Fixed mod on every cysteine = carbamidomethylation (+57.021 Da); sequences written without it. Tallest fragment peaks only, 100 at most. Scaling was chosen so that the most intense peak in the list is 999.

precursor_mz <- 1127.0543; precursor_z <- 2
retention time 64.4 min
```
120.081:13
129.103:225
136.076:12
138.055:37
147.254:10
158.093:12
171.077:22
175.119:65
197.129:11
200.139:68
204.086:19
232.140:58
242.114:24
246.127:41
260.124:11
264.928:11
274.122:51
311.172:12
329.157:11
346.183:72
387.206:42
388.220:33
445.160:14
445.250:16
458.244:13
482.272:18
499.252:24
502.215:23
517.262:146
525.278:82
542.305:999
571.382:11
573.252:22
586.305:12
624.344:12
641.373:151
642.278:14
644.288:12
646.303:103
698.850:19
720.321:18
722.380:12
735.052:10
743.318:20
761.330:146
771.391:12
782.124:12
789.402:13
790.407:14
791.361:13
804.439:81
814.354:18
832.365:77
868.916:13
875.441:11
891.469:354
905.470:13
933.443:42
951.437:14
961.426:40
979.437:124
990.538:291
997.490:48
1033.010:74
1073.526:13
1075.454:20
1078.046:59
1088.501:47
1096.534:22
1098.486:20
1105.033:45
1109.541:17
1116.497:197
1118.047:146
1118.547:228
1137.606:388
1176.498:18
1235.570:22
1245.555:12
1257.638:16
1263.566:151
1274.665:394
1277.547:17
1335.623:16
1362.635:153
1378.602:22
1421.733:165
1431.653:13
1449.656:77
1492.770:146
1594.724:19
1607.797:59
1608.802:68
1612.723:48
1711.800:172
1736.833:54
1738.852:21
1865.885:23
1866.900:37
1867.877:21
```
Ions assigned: 120.08 (imm F), 136.08 (imm Y), 158.09 (y1-17), 171.08 (b2-18), 175.12 (y1), 197.13 (internal VP), 200.14 (internal AK), 232.14 (y2), 242.11 (b3-18), 260.12 (b3), 311.17 (internal PVN), 329.16 (y3-17), 346.18 (y3), 388.22 (b4), 445.16 (internal EEDA), 445.25 (y4), 499.25 (b5-18), 502.22 (internal KEED), 517.26 (b5), 525.28 (y5-17), 542.31 (y5), 624.34 (y6-17), 641.37 (y6), 646.30 (b6), 743.32 (b7-18), 761.33 (b7), 804.44 (y7), 814.35 (b8-18), 832.37 (b8), 868.92 (y15^2), 891.47 (y8), 933.44 (y16^2), 951.44 (a9), 961.43 (b9-18), 979.44 (b9), 990.54 (y9), 997.49 (y17^2), 1033.01 (y18^2), 1088.50 (a10), 1098.49 (b10-18), 1116.50 (b10), 1118.05 (parent-18^2), 1118.55 (parent-17^2), 1137.61 (y10), 1235.57 (a11), 1245.56 (b11-18), 1257.64 (y11-17), 1263.57 (b11), 1274.67 (y11), 1362.64 (b12), 1421.73 (y12), 1431.65 (b13-18), 1449.66 (b13), 1492.77 (y13), 1594.72 (b14-18), 1607.80 (y14), 1608.80 (y14 13C), 1612.72 (b14), 1711.80 (b15), 1736.83 (y15), 1865.89 (y16), 1866.90 (y16 13C)
Assignment: TSAKEEDAFHFVSYVPVNGR
Match confidence: 0.99
Modifications: none | Precursor mass error: +3.5 ppm | Bond coverage: 18 of 19 | Protein: Ubiquitin carboxyl-terminal hydrolase isozyme L5 (UCHL5, Q9Y5K5) | Position in protein: 155-174

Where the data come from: Source organism: Homo sapiens. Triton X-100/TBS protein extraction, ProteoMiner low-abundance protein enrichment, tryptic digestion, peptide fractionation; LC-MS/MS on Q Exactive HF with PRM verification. Sample conditions: material: kidney tissue; method: LC-MS/MS, Q Exactive HF. Peptides were produced with trypsin as the protease. Ions fragmented via HCD.